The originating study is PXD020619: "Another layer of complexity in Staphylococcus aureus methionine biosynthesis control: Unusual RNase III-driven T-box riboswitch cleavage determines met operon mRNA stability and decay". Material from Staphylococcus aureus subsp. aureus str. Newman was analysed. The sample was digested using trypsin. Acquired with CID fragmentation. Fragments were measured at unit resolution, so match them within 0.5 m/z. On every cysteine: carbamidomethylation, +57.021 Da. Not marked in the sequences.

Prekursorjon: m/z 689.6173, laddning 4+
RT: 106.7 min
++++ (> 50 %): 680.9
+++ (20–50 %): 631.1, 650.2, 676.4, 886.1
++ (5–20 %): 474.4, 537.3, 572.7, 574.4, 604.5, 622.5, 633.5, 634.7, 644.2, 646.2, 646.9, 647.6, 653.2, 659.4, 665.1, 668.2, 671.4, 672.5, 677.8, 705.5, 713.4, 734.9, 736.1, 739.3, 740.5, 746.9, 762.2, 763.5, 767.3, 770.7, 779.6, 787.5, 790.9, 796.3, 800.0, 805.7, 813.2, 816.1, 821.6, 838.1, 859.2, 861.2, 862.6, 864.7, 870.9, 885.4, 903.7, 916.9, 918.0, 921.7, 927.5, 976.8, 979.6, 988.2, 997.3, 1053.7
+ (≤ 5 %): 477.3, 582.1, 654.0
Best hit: NRVDGYVTNKLPLSYNGTIIDQFK
Confidence in the match: almost certain
Modified residues: none
Elemental formula: C124H195N33O38
Precursor mass error: +2.2 ppm
Matched intensity: 24%
Bonds covered: 8 of 23
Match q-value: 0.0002
Source protein: Aminopeptidase PepS (pepS, A0A0H3K9D2)
Observed mass: 2754.440 Da
Order not shown by the fragments: N1-Y6, V7-L11, P12-L13, N16-T18, D21-K24
Identified fragments: y4 (537.3), y5 (650.2), y6 (763.5), b6 (705.5), b11(2+) (631.1), b13(2+) (736.1), b14(2+) (779.6), b15(2+) (861.2), b14-H2O(2+) (770.7), b18-H2O(2+) (988.2)